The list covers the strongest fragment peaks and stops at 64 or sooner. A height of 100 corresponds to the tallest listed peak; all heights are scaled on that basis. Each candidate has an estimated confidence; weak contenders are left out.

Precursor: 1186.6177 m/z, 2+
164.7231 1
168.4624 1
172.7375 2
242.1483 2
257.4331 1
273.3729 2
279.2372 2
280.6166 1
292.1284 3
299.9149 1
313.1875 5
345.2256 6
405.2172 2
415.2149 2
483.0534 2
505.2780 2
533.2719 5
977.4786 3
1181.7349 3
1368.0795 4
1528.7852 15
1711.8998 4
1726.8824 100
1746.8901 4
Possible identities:
#1 AIQYGIPTPAFSTALAFYDGLR (weak)
Neutral mass: 2371.221 Da
Fragment matches:
242.1483,int IQ
292.1284,int QY
313.1875,b3
345.2256,y3
405.2172,int IQY
505.2780,a5
533.2719,b5
1528.7852,y14
1726.8824,y16

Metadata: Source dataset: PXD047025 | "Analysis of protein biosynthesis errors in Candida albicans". Biological source: Candida albicans. Recorded for this sample: strain: T0; genotype: wild type; material: cells; medium: YPD; time: exponential phase (OD 1.0-1.5). Digestion of the proteins employed trypsin. Measured on Q Exactive.